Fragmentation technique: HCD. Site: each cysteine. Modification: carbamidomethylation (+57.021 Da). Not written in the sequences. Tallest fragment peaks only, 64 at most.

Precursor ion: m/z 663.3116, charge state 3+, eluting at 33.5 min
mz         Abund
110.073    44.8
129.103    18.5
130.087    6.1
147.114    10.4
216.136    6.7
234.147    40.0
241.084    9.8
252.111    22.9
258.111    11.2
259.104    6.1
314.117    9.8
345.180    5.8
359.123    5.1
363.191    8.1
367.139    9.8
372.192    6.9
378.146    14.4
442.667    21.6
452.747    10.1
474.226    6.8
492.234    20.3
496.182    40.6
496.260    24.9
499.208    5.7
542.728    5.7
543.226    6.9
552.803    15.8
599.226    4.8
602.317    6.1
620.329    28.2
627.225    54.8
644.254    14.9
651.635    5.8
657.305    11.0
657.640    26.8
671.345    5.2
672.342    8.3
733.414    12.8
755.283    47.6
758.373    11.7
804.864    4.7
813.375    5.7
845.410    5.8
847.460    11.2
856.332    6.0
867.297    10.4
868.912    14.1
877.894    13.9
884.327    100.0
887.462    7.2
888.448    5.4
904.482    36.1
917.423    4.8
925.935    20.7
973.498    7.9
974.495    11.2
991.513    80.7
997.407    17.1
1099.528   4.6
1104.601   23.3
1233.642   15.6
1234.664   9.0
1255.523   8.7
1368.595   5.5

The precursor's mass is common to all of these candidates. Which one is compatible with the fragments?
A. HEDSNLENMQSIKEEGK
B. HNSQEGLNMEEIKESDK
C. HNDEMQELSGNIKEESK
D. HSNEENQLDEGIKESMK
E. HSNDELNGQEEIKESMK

C, sequence HNDEMQELSGNIKEESK. Matched b and y ions: 2 for A, 4 for B, 31 for C, 2 for D and 2 for E.

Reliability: very strong
What each peak is: immonium H 110.073; y1-H2O 129.103; y1-NH3 130.087; y1 147.114; y2-H2O 216.136; y2 234.147; b2 252.111; internal QE 258.111; internal SGN 259.104; b5^2 314.117; y3-H2O 345.180; internal NDE 359.123; y3 363.191; b3 367.139; internal LSGN 372.192; b6^2 378.146; b7^2 442.667; y8^2 452.747; y4-H2O 474.226; y4 492.234; b4 496.182; y9^2 496.260; b8^2 499.208; b9^2 542.728; b9^2 isotope 543.226; y10^2 552.803; a5 599.226; y5-H2O 602.317; y5 620.329; b5 627.225; p-H2O^3 657.305; p-NH3^3 657.640; y6 733.414; b6 755.283; b14-NH3^2 804.864; b14^2 813.375; y7 847.460; a7 856.332; b7-NH3 867.297; y15^2 868.912; b15^2 877.894; b7 884.327; y8-NH3 887.462; y8 904.482; y16-NH3^2 917.423; y16^2 925.935; y9-H2O 973.498; y9-NH3 974.495; y9 991.513; b8 997.407; y10 1104.601; y11 1233.642; b12 1368.595